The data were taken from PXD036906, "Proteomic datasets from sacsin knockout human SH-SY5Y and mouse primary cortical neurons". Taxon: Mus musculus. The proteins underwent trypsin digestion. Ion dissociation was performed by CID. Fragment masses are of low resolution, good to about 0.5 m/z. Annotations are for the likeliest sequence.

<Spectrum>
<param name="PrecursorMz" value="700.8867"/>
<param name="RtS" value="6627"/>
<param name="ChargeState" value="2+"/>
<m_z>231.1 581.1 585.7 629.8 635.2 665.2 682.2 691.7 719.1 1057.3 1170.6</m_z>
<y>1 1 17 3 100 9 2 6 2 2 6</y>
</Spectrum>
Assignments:
  231.1 y2
  665.2 b4-NH3
  682.2 b4
  691.7 precursor-H2O 2+
  1057.3 b7
  1170.6 b8
Peptide: [+229.1629]-FASFPDYLVI
P(correct): 90%
Elemental formula: C67[13C]4H102N11[15N]O17
Theoretical neutral mass: 1399.7590 Da
Error: -0.1 ppm
Source protein: Ubiquitin carboxyl-terminal hydrolase 5 (Usp5, P56399)
Position in protein: 562-571
Peptide ends: one end was not made by the enzyme